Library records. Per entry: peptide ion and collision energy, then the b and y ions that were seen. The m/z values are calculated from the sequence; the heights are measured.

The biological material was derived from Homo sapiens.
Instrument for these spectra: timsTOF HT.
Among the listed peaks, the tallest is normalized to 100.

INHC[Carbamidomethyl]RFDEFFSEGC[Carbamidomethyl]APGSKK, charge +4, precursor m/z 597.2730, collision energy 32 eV
228.134	20	b2+
275.208	36	y2+
362.240	20	y3+
365.193	29	b3+
374.195	14	y7++
402.705	15	y8++
419.261	19	y4+
467.227	20	y9++
472.214	15	b7++
516.314	100	y5+
525.224	23	b4+
536.735	87	b8++
587.351	34	y6+
610.269	73	b9++
681.325	16	b5+
683.803	24	b10++
727.320	33	b11++
747.382	24	y7+
791.841	21	b12++
804.403	13	y8+
820.352	24	b13++
900.367	26	b14++
933.446	15	y9+
943.420	27	b7+
1020.478	10	y10+
1056.439	12	b18++
1072.463	21	b8+
1219.531	15	b9+
1366.600	27	b10+

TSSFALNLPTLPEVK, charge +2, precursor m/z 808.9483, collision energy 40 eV
246.181	9	y2+
276.119	2	b3+
375.224	6	y3+
423.187	9	b4+
472.277	60	y4+
494.225	17	b5+
585.361	14	y5+
607.309	7	b6+
686.408	8	y6+
721.352	17	b7+
783.461	100	y7+
834.436	16	b8+
896.545	24	y8+
931.488	2	b9+
1010.588	31	y9+
1032.536	3	b10+
1123.672	32	y10+
1145.620	3	b11+
1194.709	17	y11+
1341.778	5	y12+
1428.810	6	y13+

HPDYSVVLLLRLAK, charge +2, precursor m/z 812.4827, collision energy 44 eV
218.150	19	y2+
235.119	75	b2+
331.234	25	y3+
350.146	23	b3+
487.335	24	y4+
513.209	29	b4+
600.241	27	b5+
600.419	11	y5+
699.310	16	b6+
713.503	36	y6+
798.378	24	b7+
826.587	32	y7+
911.462	18	b8+
925.656	100	y8+
1024.546	10	b9+
1024.724	11	y9+
1111.756	32	y10+
1137.630	12	b10+
1274.819	26	y11+
1389.846	39	y12+
1486.899	18	y13+

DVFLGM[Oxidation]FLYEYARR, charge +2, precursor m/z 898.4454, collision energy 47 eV
215.103	37	b2+
331.220	23	y2+
362.171	100	b3+
402.257	35	y3+
475.255	45	b4+
532.277	71	b5+
565.320	97	y4+
679.312	58	b6+
694.363	18	y5+
826.380	23	b7+
857.426	56	y6+
939.464	29	b8+
970.510	35	y7+
1102.528	15	b9+
1117.579	45	y8+
1231.570	23	b10+
1321.636	13	y10+
1434.720	19	y11+
1621.772	23	b13+

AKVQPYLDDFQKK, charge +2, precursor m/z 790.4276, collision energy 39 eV
299.208	38	b3+
403.266	55	y3+
427.266	100	b4+
550.335	72	y4+
780.389	71	y6+
1056.536	77	y8+
1153.589	43	y9+
1281.647	64	y10+
1380.716	55	y11+
1433.742	38	b12+

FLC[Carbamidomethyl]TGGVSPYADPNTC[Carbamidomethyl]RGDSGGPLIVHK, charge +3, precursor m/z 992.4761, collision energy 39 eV
421.190	50	b3+
496.324	27	y4+
579.260	44	b5+
735.349	41	b7+
805.907	33	y15++
854.433	48	y16++
1077.523	53	y20++
1121.039	100	y21++
1227.595	29	y24++
1278.119	60	y25++
1358.134	38	y26++